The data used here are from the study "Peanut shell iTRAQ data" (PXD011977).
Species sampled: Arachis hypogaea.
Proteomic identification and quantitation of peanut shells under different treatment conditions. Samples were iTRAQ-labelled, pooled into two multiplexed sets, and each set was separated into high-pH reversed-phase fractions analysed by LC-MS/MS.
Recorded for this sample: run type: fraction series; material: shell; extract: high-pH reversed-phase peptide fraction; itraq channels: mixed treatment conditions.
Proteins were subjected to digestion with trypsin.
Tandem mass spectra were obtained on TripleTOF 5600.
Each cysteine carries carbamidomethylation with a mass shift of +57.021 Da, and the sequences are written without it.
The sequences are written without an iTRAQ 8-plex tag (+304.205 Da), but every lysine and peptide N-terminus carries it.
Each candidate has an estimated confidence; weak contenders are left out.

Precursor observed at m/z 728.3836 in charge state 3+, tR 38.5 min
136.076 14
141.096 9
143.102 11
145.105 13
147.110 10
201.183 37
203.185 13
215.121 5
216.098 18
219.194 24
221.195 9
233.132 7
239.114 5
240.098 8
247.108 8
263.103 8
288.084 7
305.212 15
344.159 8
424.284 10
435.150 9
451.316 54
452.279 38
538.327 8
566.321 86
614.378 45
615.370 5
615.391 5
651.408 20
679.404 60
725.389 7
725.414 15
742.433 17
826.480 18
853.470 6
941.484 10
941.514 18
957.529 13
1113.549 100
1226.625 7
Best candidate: FNLFDGDISQQYK (confidence 0.99)
Modifications: only the fixed ones; Theoretical neutral mass: 2182.1520 Da; Precursor error: -10.5 ppm; Bond coverage: 9 of 12
Peak labels: 136.08: Y immonium, 216.10: internal-SQ, 263.10: internal-FD, 288.08: internal-DGD, 305.21: whole tag, 424.28: a1, 435.15: internal-FDGD, 451.32: y1, 452.28: b1, 538.33: a2, 566.32: b2, 614.38: y2, 651.41: a3, 679.40: b3, 725.41: y3-NH3, 742.43: y3, 826.48: b4, 853.47: y4-NH3, 957.53: y5, 1113.55: b7, 1226.63: b8